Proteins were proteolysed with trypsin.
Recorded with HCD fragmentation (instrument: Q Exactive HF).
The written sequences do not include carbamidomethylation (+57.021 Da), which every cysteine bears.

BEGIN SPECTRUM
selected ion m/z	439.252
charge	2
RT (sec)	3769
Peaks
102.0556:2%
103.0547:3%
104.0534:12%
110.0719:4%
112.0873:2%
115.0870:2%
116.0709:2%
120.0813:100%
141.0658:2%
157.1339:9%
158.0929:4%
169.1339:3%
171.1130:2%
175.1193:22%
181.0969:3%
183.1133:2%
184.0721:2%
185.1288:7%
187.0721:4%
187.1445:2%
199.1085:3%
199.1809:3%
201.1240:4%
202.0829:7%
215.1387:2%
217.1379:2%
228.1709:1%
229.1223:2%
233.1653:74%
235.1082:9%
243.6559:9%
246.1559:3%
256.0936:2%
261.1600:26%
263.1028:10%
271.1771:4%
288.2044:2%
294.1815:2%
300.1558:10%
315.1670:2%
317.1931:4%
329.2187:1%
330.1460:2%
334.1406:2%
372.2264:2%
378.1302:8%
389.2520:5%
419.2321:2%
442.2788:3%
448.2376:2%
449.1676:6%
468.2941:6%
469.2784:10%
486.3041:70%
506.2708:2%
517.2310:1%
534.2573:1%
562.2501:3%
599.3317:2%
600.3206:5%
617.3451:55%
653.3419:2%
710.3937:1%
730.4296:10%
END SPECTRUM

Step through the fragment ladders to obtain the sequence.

Neutral mass 876.489 Da (precursor m/z 439.252, 2+).

y ions read from the C-terminal end; the starting point is water plus a proton (19.018):
y1 175.1193: +156.1015 = R
y2 288.2044: +113.0851 = L/I
y3 389.2520: +101.0476 = T
y4 486.3041: +97.0521 = P
y5 617.3451: +131.0410 = M
y6 730.4296: +113.0845 = L/I
From: last y ion; to: whole peptide (MH+); difference: 147.07 = F

Match = FLMPTIR, mass (calc.) = 876.489 Da. The masses do not tell L from I, so that choice is not read from the ladders.

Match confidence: firm
Assigned peaks: 104.0534 [imm M] | 112.0873 [imm R-NH3] | 120.0813 [imm F] | 158.0929 [y1-NH3] | 171.1130 [internal-PT-CO] | 175.1193 [y1] | 181.0969 [internal-PT-H2O] | 187.1445 [internal-TI-CO] | 199.1085 [internal-PT] | 215.1387 [internal-TI] | 233.1653 [a2] | 243.6559 [y4++] | 261.1600 [b2] | 271.1771 [y2-NH3] | 288.2044 [y2] | 330.1460 [internal-MPT] | 372.2264 [y3-NH3] | 389.2520 [y3] | 468.2941 [y4-H2O] | 469.2784 [y4-NH3] | 486.3041 [y4] | 599.3317 [y5-H2O] | 600.3206 [y5-NH3] | 617.3451 [y5] | 730.4296 [y6]